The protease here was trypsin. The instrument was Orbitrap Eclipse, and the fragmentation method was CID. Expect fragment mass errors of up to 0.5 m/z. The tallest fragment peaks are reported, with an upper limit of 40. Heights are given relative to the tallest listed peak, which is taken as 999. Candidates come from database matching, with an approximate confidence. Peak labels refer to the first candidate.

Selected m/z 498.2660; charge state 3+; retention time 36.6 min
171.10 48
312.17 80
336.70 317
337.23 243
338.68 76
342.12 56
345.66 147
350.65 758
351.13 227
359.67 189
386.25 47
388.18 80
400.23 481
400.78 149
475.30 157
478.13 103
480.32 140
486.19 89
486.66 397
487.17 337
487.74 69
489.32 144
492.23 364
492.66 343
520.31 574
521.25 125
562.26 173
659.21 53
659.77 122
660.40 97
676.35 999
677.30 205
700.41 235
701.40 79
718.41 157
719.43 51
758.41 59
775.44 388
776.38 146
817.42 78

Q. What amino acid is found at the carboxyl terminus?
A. Arginine (R)

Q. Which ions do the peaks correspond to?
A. 312.17 [y2], 475.30 [y3], 562.26 [y4], 676.35 [y5], 338.68 [y5++], 775.44 [y6], 388.18 [y6++], 487.17 [y8++], 520.31 [b2], 718.41 [b4], 817.42 [b5], 659.77 [b9++], 659.21 [y5-NH3], 758.41 [y6-NH3], 700.41 [b4-H2O], 400.23 [b5-H2O++], 492.66 [precursor-H2O+++], 521.25 [b2 isotope], 677.30 [y5 isotope], 719.43 [b4 isotope], 776.38 [y6 isotope]

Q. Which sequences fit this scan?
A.
#1 (+304.21)-TNPTVNSYHR - secure

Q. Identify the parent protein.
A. Glutamine synthetase (KY5_2186, A0A291Q6Z0), residues 312 to 321; the same sequence is also encoded elsewhere (other genes: 1).